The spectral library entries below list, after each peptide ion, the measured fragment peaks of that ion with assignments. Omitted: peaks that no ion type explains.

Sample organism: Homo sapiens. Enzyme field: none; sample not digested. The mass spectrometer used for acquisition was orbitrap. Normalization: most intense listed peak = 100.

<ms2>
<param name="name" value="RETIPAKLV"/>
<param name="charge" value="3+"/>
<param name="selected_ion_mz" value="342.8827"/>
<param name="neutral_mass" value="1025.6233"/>
<masses>72.08 74.06 84.05 84.08 86.10 112.09 118.09 141.10 169.10 200.14 286.15 297.19 359.20 359.27 369.19 387.20 410.28 430.30 527.36</masses>
<heights>27 3 5 25 100 3 3 4 3 7 12 15 19 8 10 58 22 5 48</heights>
<assignment>"imm. V" "imm. T" "imm. E-H2O" "imm. K-NH3" "imm. L/I" "imm. R-NH3" "y(1)" "internal PA-CO" "internal PA" "internal AK" "b(2)" "internal PAK" "a(3)" "y(3)" "b(3)-H2O" "b(3)" "internal IPAK" "y(4)" "y(5)"</assignment>
</ms2>
How sure: 0.98

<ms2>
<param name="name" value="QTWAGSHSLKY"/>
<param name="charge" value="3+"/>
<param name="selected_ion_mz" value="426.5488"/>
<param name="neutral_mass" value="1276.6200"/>
<masses>101.07 110.07 136.08 159.09 182.08 212.10 225.10 310.18 324.18 353.16 476.23 510.30 791.40 837.37 862.44 1031.50 1078.55 1096.56</masses>
<heights>14 47 80 100 54 15 10 15 15 9 14 12 42 18 58 32 9 16</heights>
<assignment>"a(1)" "imm. H" "imm. Y" "imm. W" "y(1)" "b(2)-H2O" "internal SH" "y(2)" "y(5) 2+" "internal AGSH" "b(9)-NH3 2+" "y(4)" "y(7)" "b(8)-H2O" "y(8)" "y(9)-NH3" "b(10)-H2O" "b(10)"</assignment>
</ms2>
How sure: 0.99

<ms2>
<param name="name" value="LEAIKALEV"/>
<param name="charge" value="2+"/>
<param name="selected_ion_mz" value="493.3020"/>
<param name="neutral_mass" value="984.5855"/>
<masses>72.08 84.08 86.10 102.06 118.09 157.13 185.13 200.14 215.14 229.12 243.13 313.22 314.17 384.26 442.27 559.35 608.38 626.39 743.46 872.52</masses>
<heights>48 9 100 7 17 9 6 5 46 9 29 5 10 10 9 9 4 18 20 5</heights>
<assignment>"imm. V" "imm. K-NH3" "imm. L/I" "imm. E" "y(1)" "internal AI-CO" "internal AI" "internal KA" "a(2)" "y(2)-H2O" "b(2)" "internal AIK" "b(3)" "internal AIKA" "internal EAIK" "y(5)" "b(6)-H2O" "b(6)" "y(7)" "y(8)"</assignment>
</ms2>
How sure: 0.98